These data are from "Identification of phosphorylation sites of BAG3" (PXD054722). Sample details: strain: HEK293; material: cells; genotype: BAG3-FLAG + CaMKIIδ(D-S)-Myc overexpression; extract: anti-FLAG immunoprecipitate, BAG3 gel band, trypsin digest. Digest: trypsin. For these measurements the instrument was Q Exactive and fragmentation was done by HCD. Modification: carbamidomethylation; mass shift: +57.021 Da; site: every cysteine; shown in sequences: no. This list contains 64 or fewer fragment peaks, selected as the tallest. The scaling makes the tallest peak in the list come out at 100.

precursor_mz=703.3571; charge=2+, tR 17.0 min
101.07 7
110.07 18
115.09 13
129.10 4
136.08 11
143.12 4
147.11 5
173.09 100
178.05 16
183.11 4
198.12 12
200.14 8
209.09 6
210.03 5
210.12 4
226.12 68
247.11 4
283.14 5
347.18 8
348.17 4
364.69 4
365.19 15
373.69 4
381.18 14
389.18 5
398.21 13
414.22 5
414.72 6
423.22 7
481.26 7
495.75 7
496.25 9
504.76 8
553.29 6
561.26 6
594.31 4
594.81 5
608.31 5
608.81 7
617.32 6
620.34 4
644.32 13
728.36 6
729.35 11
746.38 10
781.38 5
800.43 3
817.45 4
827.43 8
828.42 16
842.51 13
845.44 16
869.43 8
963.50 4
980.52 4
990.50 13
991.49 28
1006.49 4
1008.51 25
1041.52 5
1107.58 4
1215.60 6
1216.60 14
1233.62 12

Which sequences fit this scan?
QVHPFHVYPQPG
Confidence: 99%

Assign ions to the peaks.
a1: 101.07
Imm-H: 110.07
Imm-Y: 136.08
y2: 173.09
PQ-CO internal: 198.12
a2: 200.14
b2-H2O: 210.12
PQ internal: 226.12
y3-H2O: 283.14
b3-H2O: 347.18
b3-NH3: 348.17
b6-H2O 2+: 364.69
b3: 365.19
b6 2+: 373.69
y4-NH3: 381.18
YPQ internal: 389.18
y4: 398.21
b7-H2O 2+: 414.22
b7-NH3 2+: 414.72
b7 2+: 423.22
VHPF internal: 481.26
b8-H2O 2+: 495.75
b8-NH3 2+: 496.25
b8 2+: 504.76
b9 2+: 553.29
y5: 561.26
b10-H2O 2+: 608.31
b10-NH3 2+: 608.81
b10 2+: 617.32
PFHVY internal: 644.32
b6-H2O: 728.36
b6-NH3: 729.35
b6: 746.38
a7: 817.45
b7-H2O: 827.43
b7-NH3: 828.42
b7: 845.44
a8: 980.52
b8-H2O: 990.50
b8-NH3: 991.49
b8: 1008.51
y9: 1041.52
b10-H2O: 1215.60
b10-NH3: 1216.60
b10: 1233.62

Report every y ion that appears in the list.
y2, y4, y5 and y9.

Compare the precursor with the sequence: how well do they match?
+4.1 ppm, based on a calculated m/z of 703.3542.

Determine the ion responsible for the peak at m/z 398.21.
The signal at m/z 398.21 corresponds to y4, namely the last 4 residues (PQPG), charge 1+.

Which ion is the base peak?
The m/z 173.09 peak is y2, meaning the last 2 residues (PG), charge 1+.